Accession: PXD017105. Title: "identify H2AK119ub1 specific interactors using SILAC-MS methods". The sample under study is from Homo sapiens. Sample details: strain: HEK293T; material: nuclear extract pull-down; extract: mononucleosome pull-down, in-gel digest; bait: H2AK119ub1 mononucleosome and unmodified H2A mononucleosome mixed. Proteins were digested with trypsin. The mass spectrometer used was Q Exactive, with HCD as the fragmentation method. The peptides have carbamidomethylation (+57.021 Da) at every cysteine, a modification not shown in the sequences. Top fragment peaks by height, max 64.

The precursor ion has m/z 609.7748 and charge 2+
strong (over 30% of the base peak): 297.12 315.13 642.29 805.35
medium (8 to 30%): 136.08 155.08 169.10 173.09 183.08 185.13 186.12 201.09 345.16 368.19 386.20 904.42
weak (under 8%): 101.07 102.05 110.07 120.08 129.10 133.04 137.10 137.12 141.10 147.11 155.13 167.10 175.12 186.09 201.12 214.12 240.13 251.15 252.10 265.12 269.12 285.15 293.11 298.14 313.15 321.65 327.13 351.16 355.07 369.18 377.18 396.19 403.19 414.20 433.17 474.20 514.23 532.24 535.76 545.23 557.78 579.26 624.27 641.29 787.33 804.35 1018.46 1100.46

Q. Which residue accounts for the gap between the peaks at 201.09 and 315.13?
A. The match is asparagine (N): gap 114.04, residue mass 114.04.

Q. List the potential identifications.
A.
1. EANVYPAECR(+10), 0.99

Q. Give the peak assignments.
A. a1 102.05, immonium C(cam) 133.04, immonium Y 136.08, PA-CO internal 141.10, PA internal 169.10, a2 173.09, b2-H2O 183.08, y1 185.13, AN internal 186.09, NV-CO internal 186.12, b2 201.09, NV internal 214.12, ANV internal 285.15, b3-H2O 297.12, PAE internal 298.14, b3 315.13, y5++ 321.65, y2 345.16, NVY internal 377.18, a4 386.20, b4-H2O 396.19, b4 414.20, y3 474.20, y4 545.23, y5 642.29, y6 805.35, y7 904.42, y8 1018.46

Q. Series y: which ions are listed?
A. y1, y2, y3, y4, y5, y6, y7 and y8.